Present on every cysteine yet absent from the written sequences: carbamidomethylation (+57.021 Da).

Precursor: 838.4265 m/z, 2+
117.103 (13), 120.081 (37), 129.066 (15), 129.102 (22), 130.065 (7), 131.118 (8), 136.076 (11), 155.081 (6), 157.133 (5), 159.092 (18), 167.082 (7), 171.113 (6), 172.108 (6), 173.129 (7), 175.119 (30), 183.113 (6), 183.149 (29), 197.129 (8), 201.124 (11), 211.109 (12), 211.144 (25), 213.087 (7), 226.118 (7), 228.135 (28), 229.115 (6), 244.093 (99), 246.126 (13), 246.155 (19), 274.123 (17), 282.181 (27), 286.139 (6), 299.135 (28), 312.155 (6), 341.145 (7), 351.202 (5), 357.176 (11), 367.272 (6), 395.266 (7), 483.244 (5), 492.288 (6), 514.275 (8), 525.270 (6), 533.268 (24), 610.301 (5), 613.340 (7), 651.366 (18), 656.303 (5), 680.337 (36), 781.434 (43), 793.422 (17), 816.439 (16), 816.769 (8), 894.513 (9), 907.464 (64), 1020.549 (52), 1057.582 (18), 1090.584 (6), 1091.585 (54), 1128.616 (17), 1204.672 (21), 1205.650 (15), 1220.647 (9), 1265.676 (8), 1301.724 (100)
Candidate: GADMPLAINLFGTEAR (confidence 99%)
Calculated mass: 1674.8399 Da; Precursor mass error: -0.9 ppm; Species: Frankia alni; Neutral mass: 1674.838 Da
Annotated peaks:
120.081,immonium F
129.066,b2
175.119,y1
183.149,internal PL-CO
211.144,internal PL
228.135,internal IN
244.093,b3
246.155,y2
282.181,internal PLA
395.266,internal PLAI
533.268,y5
651.366,y12++
656.303,b7
680.337,y6
793.422,y7
907.464,y8
1020.549,y9
1091.585,y10
1204.672,y11
1301.724,y12

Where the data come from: Sample from Frankia alni ACN14a. The sample: strain: ACN14a. The digest was prepared with trypsin. Acquisition instrument: Q Exactive.